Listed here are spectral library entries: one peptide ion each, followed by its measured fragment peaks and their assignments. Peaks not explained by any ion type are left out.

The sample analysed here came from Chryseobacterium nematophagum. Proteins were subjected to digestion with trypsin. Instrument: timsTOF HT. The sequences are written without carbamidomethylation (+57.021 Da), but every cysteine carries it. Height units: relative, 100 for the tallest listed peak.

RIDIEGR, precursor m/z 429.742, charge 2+
[232.1401,3] y2
[361.1850,2] y3
[368.1960,4] b3-NH3
[385.2177,14] b3
[474.2675,12] y4
[481.2745,2] b4-NH3
[498.3070,5] b4
[572.2703,2] y5-NH3
[589.2938,12] y5
[599.3555,6] a5
[610.3189,5] b5-NH3
[627.3467,18] b5
[666.3480,3] b6-H2O
[684.3660,2] b6
[685.3555,4] y6-NH3
[702.3786,18] y6
[858.4806,100] precursor
Match probability: 99%

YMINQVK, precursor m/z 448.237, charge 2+
[267.1186,6] a2
[342.1747,6] int. NQV
[356.1938,18] int. INQ
[357.2149,9] y3-NH3
[359.1748,7] int. MIN
[374.2354,4] y3
[455.2586,6] int. INQV
[471.2529,6] y4-NH3
[487.2349,11] int. MINQ
[488.2829,38] y4
[584.3411,5] y5-NH3
[601.3689,100] y5
[650.2937,2] b5
[732.4072,66] y6
Match probability: 99%